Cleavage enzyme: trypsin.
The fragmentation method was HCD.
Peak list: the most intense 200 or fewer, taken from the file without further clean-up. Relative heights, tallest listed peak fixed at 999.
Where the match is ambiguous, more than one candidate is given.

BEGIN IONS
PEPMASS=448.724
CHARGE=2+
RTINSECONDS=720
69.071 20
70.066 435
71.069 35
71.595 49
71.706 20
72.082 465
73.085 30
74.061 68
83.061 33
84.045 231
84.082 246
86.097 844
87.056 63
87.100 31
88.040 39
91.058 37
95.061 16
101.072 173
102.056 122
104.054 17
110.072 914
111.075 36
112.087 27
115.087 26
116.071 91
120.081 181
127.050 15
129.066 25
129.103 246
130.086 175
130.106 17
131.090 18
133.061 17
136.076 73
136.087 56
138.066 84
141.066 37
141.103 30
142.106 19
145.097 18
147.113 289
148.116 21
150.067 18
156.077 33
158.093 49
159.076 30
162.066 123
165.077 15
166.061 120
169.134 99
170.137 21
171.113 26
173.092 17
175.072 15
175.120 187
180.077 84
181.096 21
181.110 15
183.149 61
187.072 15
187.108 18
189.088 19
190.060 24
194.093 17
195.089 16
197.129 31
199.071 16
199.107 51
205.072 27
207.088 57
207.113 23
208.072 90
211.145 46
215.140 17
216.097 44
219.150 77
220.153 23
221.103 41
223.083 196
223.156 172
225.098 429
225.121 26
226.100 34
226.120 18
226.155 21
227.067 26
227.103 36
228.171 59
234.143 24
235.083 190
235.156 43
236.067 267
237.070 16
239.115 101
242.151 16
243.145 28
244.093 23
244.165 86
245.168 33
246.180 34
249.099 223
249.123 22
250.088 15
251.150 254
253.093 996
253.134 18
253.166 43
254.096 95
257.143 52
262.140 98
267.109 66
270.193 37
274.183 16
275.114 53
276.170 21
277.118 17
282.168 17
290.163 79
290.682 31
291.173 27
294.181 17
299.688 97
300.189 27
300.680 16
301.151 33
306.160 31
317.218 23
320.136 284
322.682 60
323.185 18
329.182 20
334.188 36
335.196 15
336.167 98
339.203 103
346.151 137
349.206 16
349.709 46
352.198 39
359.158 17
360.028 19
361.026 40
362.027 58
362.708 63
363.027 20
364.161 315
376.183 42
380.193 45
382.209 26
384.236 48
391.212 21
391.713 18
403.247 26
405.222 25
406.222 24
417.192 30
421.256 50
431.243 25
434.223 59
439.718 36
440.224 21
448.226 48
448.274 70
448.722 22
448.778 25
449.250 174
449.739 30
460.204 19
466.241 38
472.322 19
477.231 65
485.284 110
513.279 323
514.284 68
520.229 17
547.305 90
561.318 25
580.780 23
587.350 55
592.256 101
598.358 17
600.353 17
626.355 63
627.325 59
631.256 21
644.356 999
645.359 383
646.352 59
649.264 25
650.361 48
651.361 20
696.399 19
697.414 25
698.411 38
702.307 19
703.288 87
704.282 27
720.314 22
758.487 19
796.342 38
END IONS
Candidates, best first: {"DHPLQMR": "very high, 99%"}
PTMs: none | Explained intensity: 41% | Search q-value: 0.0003 | Neutral mass: 895.433 Da | Stretches of unproven order: none
Labelled peaks: imm. P (70.066), imm. P 13C (71.069), imm. Q-NH3 (84.045), imm. L/I (86.097), imm. L/I 13C (87.100), a1+ (88.040), imm. Q (101.072), imm. M (104.054), imm. H (110.072), imm. H 13C (111.075), imm. R-NH3 (112.087), y1-NH3+ (158.093), y1+ (175.120), a2+ (225.098), a2+ 13C (226.100), b2-H2O+ (235.083), b2+ (253.093), b2+ 13C (254.096), y2+ (306.160), y5++ (322.682), y5++ 13C (323.185), internal-PLQ (339.203), y6++ (391.212), y6++ 13C (391.713), y3-NH3+ (417.192), y3+ (434.223), parent-H2O++ (439.718), parent-H2O++ 13C (440.224), parent++ (448.722), y4+ (547.305), y5-NH3+ (627.325), y5+ (644.356), y5+ 13C (645.359)
Further peaks fit a co-eluting peptide: LRNELQDTNDK (3+, m/z 449.23): y1+ (147.113), y2+ (262.140), b2+ (270.193), y3+ (376.183), b3+ (384.236), y4+ (477.231), b4+ (513.279), y5+ (592.256), y6+ (720.314)